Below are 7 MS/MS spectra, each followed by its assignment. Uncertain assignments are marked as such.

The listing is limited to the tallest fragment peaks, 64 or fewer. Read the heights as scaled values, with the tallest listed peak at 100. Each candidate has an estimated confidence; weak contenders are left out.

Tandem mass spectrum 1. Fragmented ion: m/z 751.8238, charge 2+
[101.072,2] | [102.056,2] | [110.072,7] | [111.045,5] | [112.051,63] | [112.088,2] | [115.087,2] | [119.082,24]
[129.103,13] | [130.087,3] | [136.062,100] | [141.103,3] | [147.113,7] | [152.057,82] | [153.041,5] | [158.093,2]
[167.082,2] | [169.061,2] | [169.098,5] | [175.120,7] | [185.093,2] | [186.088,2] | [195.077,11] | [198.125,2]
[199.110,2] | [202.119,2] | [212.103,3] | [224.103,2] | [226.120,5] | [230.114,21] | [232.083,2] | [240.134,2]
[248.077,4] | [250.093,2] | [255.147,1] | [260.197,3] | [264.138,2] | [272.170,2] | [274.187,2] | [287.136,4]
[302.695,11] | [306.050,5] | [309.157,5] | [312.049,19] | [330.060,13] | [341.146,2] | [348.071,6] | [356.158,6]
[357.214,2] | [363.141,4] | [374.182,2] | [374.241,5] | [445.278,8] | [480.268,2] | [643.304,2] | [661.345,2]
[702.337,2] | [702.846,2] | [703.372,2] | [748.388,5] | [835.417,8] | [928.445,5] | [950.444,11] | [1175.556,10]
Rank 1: TQGS(+79.97)VDSSTDANLK
Estimated confidence: 0.99
Next best: -
Chemical formula: C56H96N17O29P | Calculated monoisotopic mass: 1501.6297 Da | Precursor mass error: +2.2 ppm | Source protein: Cell polarity protein (NCU00622, Q7SI30)
Interpreted peaks: 230.114 b2, 129.103 y1-H2O, 950.444 y9, 1175.556 y12-H3PO4, 835.417 y8, 445.278 y4, 147.113 y1, 356.158 b4-H3PO4, 748.388 y7, 374.241 y3, 287.136 b3, 260.197 y2, 130.087 y1-NH3, 212.103 b2-H2O, 101.072 Q immonium, 357.214 y3-NH3, 202.119 a2

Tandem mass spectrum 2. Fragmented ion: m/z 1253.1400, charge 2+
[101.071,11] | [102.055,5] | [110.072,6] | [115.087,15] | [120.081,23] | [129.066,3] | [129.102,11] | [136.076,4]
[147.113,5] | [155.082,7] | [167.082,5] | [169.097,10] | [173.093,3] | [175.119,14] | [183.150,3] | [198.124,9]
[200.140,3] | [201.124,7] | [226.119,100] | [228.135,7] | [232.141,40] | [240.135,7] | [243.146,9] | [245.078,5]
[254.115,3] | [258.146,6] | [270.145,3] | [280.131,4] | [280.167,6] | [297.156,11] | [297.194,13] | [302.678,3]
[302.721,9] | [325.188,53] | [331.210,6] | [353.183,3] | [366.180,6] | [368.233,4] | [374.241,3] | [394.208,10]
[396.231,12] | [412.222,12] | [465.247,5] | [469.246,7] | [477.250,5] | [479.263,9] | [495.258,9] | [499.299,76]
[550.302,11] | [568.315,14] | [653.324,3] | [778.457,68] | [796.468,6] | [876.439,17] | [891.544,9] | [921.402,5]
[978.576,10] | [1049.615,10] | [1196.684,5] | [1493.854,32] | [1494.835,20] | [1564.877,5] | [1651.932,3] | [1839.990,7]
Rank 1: ATAPQVSTSAPLSFASLPLS(+79.97)PAVGR
Estimated confidence: 0.99
Next best: -
Chemical formula: C108H178N29O37P | Calculated monoisotopic mass: 2504.2676 Da | Precursor mass error: -0.9 ppm | Source protein: Uncharacterized protein (NCU05646, Q7S614)
Interpreted peaks: 226.119 b3-H2O, 499.299 y5, 778.457 y8-H3PO4, 325.188 internal PQV, 232.141 y2, 1493.854 y15-H3PO4, 120.081 F immonium, 876.439 y8, 568.315 b6, 175.119 y1, 412.222 internal PQVS, 297.156 internal APQ, 550.302 b6-H2O, 101.071 Q immonium, 1049.615 y11-H3PO4, 169.097 internal AP, 978.576 y10-H3PO4, 891.544 y9-H3PO4, 155.082 b2-H2O, 228.135 internal QV, 1839.990 b19, 201.124 internal LS, 469.246 b5, 331.210 y3, 1564.877 y16-H3PO4, 1196.684 y12-H3PO4, 1651.932 y17-H3PO4, 173.093 b2, 270.145 internal TAP, 200.140 internal QV-CO

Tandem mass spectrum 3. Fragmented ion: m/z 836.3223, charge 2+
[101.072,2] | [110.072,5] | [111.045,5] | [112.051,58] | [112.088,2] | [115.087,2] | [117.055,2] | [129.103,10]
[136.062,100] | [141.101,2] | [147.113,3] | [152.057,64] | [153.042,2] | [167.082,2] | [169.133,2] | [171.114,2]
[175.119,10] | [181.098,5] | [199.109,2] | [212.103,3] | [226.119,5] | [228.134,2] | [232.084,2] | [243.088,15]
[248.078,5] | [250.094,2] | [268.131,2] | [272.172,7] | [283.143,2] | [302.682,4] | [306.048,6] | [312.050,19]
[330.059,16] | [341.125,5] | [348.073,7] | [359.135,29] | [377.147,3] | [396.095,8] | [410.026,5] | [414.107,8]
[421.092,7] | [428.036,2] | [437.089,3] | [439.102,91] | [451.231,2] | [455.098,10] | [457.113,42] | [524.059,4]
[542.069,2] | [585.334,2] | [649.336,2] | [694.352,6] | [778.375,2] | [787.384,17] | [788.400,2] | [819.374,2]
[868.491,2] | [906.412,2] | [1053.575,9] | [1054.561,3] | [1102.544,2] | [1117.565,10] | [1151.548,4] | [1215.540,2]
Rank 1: MASS(+79.97)TTDS(+79.97)RRM(+15.99)PR
Estimated confidence: 0.25
Next best: MASS(+79.97)TT(+79.97)DSRRM(+15.99)PR, probability 0.20; MASS(+79.97)T(+79.97)TDSRRM(+15.99)PR, probability 0.10; MASSTT(+79.97)DS(+79.97)RRM(+15.99)PR, probability 0.10
Interpreted peaks under the best match: 439.102 b4-H2O, 457.113 b4, 359.135 b4-H3PO4, 175.119 y1, 1117.565 y9-H3PO4, 272.172 y2, 1215.540 y9, 112.088 R-NH3 immonium

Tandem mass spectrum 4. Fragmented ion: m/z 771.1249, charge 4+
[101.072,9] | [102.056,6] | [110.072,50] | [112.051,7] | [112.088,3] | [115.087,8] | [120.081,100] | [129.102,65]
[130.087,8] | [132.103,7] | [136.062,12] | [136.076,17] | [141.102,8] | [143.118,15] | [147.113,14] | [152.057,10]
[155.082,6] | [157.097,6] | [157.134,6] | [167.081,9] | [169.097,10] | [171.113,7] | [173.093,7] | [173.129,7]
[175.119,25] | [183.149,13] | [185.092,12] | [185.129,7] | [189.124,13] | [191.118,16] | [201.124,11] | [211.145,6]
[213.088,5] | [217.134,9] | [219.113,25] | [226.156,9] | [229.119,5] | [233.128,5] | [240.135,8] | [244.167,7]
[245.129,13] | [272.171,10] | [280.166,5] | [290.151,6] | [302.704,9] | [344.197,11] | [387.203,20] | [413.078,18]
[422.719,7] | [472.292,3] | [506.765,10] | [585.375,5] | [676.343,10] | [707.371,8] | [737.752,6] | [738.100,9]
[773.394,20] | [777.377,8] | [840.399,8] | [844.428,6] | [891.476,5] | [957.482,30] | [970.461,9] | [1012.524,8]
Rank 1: KPFVLKPSFPYGS(+79.97)PSSTSHPSPPGPSYR
Estimated confidence: 0.75
Next best: -
Interpreted peaks: 120.081 F immonium, 110.072 H immonium, 957.482 y9, 175.119 y1, 773.394 y7, 387.203 y7^2, 136.076 Y immonium, 344.197 internal PFV, 676.343 y6, 970.461 y19-H3PO4^2, 226.156 b2, 777.377 y15^2, 840.399 y17-H3PO4^2, 290.151 y5^2, 585.375 b5, 112.088 R-NH3 immonium, 472.292 b4

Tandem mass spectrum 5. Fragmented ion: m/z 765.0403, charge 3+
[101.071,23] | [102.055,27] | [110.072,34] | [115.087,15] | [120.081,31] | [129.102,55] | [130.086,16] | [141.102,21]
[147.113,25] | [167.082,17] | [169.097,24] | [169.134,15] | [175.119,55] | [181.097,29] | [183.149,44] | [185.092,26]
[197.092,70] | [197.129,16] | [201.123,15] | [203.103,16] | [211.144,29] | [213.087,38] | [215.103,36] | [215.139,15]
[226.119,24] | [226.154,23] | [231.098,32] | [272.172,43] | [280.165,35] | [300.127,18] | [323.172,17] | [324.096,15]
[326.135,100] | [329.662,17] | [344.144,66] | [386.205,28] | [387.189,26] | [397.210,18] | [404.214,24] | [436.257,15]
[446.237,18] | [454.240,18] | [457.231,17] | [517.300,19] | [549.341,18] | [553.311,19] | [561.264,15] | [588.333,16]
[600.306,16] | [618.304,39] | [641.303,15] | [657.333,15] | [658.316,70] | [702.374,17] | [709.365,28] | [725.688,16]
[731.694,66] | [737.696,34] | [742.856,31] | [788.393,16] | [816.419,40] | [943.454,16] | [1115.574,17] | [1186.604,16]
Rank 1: (+42.01)-ATELTTGT(+79.97)PLADALNNAIQEK
Estimated confidence: 0.70
Next best: (+42.01)-ATELT(+79.97)TGTPLADALNNAIQEK, probability 0.15; (+42.01)-ATELTT(+79.97)GTPLADALNNAIQEK, probability 0.10
Source protein: Nuclear polyadenylated RNA-binding protein Nab2 (NCU16397, V5IQ11)
Interpreted peaks under the best match: 326.135 b3-H2O, 197.092 b2-H2O, 344.144 b3, 129.102 y1-H2O, 816.419 y7, 215.103 b2, 386.205 y3-H2O, 102.055 E immonium, 387.189 y3-NH3, 147.113 y1, 404.214 y3, 101.071 Q immonium, 517.300 y4, 397.210 internal PLAD, 1115.574 y10, 702.374 y6, 457.231 b4, 1186.604 y11, 588.333 y5, 130.086 y1-NH3, 641.303 b6-H2O

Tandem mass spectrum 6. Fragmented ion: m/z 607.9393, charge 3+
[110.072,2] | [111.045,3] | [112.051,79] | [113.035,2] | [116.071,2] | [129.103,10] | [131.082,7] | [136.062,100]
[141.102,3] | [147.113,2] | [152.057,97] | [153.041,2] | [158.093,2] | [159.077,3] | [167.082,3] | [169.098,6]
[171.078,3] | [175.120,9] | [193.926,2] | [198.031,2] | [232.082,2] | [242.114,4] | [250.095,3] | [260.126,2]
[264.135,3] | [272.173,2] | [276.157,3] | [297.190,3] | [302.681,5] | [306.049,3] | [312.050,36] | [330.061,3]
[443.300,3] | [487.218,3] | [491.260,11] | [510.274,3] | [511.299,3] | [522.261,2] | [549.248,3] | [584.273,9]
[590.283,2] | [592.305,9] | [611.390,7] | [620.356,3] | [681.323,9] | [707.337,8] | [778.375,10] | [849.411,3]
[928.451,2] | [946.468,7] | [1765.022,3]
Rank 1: TSTNT(+79.97)PPPPAADTGASTR
Estimated confidence: 0.70
Next best: TS(+79.97)TNTPPPPAADTGASTR, probability 0.15; T(+79.97)STNTPPPPAADTGASTR, probability 0.10
Source protein: Maintenance of telomere capping protein 1 (NCU02899, Q7SHK5)
Interpreted peaks under the best match: 491.260 y5, 778.375 y8, 681.323 b7-H3PO4, 175.120 y1, 592.305 y6, 584.273 b6-H3PO4, 707.337 y7, 946.468 y10, 171.078 b2-H2O, 487.218 b5-H3PO4, 849.411 y9, 522.261 y11^2, 928.451 y10-H2O, 158.093 y1-NH3

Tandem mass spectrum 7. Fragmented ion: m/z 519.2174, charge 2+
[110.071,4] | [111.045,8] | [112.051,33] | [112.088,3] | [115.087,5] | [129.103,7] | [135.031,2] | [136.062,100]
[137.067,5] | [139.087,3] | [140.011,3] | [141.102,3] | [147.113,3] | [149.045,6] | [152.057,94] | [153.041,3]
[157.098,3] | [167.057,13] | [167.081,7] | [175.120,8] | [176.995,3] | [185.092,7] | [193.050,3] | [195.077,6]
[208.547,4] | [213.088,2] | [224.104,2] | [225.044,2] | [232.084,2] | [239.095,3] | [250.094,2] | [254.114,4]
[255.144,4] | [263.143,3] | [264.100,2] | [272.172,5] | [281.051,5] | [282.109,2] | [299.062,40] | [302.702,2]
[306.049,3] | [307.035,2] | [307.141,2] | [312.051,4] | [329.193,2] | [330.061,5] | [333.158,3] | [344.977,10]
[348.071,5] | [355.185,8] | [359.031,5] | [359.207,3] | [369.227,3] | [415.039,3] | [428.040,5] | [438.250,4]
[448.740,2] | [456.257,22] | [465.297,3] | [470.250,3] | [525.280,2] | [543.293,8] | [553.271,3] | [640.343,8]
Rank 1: ETS(+79.97)PSPSPR
Estimated confidence: 0.85
Next best: -
Chemical formula: C39H65N12O19P | Calculated monoisotopic mass: 1036.4227 Da | Precursor mass error: -2.3 ppm | Source protein: Uncharacterized protein (NCU08695, Q7S855)
Interpreted peaks: 456.257 y4, 355.185 y7-H3PO4^2, 175.120 y1, 543.293 y5, 640.343 y6, 272.172 y2, 255.144 y2-NH3, 438.250 y4-H2O, 263.143 y5-H2O^2, 112.088 R-NH3 immonium, 359.207 y3, 525.280 y5-H2O, 213.088 b2-H2O

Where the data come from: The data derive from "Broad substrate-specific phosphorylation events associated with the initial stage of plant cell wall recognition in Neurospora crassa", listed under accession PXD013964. This one is from Neurospora crassa. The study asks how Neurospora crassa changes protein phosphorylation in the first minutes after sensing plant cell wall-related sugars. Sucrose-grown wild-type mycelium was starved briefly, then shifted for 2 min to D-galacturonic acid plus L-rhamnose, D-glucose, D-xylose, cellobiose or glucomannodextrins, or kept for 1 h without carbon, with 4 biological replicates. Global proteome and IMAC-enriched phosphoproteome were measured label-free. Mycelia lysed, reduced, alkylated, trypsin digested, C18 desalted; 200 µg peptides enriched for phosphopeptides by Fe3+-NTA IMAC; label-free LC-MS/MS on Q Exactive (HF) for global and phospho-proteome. Digested with trypsin.